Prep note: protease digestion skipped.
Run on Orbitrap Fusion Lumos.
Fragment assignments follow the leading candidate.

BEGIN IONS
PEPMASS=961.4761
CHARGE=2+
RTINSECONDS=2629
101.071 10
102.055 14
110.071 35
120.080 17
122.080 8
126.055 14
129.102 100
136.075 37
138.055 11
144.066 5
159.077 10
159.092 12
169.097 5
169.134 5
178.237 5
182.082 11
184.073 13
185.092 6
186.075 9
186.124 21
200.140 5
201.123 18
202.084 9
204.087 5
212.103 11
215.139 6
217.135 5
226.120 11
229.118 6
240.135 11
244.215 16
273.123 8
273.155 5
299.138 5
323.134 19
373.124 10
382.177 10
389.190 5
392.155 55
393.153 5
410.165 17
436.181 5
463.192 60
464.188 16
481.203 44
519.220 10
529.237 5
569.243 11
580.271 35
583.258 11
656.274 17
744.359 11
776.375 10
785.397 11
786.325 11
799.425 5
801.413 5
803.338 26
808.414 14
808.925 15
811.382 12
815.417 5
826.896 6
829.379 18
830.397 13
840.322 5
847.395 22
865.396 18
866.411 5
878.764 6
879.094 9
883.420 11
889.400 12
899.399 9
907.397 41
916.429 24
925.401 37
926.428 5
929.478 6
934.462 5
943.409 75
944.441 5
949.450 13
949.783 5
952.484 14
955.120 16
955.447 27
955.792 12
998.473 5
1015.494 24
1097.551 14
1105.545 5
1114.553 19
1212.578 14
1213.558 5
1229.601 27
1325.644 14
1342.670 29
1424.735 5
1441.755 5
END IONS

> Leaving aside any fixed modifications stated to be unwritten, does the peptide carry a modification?
Yes, it carries cyclisation to pyroglutamate on the N-terminus.

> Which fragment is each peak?
imm Q = 101.071, imm H = 110.071, imm F = 120.080, b(3) = 323.134, b(4)-H2O = 392.155, b(4) = 410.165, b(5)-H2O = 463.192, b(5) = 481.203, y(4) = 519.220, b(6) = 580.271, y(5) = 656.274, y(6)-NH3 = 786.325, y(6) = 803.338, y(7)-NH3 = 899.399, y(7) = 916.429, parent-H2O^2+ = 952.484, y(8)-NH3 = 998.473, y(8) = 1015.494, y(9)-NH3 = 1097.551, y(9) = 1114.553, y(10)-NH3 = 1212.578, y(10) = 1229.601, y(11)-NH3 = 1325.644, y(11) = 1342.670, y(12)-NH3 = 1424.735, y(12) = 1441.755

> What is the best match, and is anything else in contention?
- [Gln->pyro-Glu]-QPNSAVLDVVIFHRDDN 0.99

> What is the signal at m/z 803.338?
The annotation at m/z 803.338 is y(6), which stands for the last 6 residues (FHRDDN), charge 1+.

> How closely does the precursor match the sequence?
Theoretical m/z = 961.4738, thus error = +2.4 ppm.

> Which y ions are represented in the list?
y4, y5, y6, y7, y8, y9, y10, y11 and y12.

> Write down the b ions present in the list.
b3, b4, b5 and b6.